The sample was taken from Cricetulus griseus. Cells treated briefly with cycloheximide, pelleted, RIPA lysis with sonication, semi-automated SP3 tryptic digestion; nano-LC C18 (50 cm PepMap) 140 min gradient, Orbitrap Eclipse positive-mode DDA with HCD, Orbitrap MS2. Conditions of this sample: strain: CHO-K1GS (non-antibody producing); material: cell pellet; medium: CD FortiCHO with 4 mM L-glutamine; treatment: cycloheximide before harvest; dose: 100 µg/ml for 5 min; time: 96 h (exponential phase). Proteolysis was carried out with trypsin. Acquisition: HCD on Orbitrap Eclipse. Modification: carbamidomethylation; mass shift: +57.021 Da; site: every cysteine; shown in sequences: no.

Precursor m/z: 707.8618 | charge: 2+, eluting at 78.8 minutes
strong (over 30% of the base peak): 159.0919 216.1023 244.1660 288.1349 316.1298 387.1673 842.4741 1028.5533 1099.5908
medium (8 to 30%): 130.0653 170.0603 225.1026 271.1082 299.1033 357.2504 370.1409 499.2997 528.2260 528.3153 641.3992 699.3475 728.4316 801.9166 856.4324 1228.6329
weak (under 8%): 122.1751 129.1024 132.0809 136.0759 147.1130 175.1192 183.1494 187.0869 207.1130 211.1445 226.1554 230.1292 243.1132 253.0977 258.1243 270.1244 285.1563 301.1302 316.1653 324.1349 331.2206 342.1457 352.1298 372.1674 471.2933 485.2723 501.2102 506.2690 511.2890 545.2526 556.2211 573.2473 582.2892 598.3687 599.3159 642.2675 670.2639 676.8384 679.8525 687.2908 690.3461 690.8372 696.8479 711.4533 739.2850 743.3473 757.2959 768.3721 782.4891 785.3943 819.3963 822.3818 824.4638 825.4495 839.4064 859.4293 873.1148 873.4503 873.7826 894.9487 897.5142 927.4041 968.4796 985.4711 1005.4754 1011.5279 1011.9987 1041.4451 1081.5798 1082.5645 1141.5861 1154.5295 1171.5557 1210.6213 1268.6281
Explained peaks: y1-H2O at 129.1024 | y1 at 147.1130 | imm(W) at 159.0919 | y2-H2O at 226.1554 | int(AW-CO) at 230.1292 | y2 at 244.1660 | int(AW) at 258.1243 | int(LGN) at 285.1563 | a2 at 288.1349 | int(WN) at 301.1302 | b2 at 316.1298 | y3 at 357.2504 | int(AWN) at 372.1674 | b3 at 387.1673 | y4 at 471.2933 | int(EAWN) at 501.2102 | y9-NH3++ at 506.2690 | y5-NH3 at 511.2890 | y5 at 528.3153 | a4 at 545.2526 | b4 at 573.2473 | y6 at 641.3992 | b5-NH3 at 670.2639 | b5 at 687.2908 | parent-NH3++ at 699.3475 | y7 at 728.4316 | b6-NH3 at 757.2959 | y8-H2O at 824.4638 | y8-NH3 at 825.4495 | y8 at 842.4741 | b8-NH3 at 927.4041 | y9-NH3 at 1011.5279 | y9 at 1028.5533 | b9-NH3 at 1041.4451 | y10-H2O at 1081.5798 | y10-NH3 at 1082.5645 | y10 at 1099.5908 | b10-NH3 at 1154.5295 | b10 at 1171.5557 | y11-H2O at 1210.6213 | y11 at 1228.6329
Matches:
1. WEAWNSLGNLPK	confident
Chemical formula: C66H95N17O18
Monoisotopic mass: 1413.7041 Da
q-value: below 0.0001
Neutral mass: 1413.709 Da
Likely co-fragmented peptide: LPSSFVEPVRSEMVKDEDALVPQVR, 4+, precursor 707.62. Ions: y1 at 175.1192 | b2 at 211.1445 | y4 at 499.2997 | y5 at 598.3687 | y6 at 711.4533 | y7 at 782.4891 | y8 at 897.5142 | y10 at 1141.5861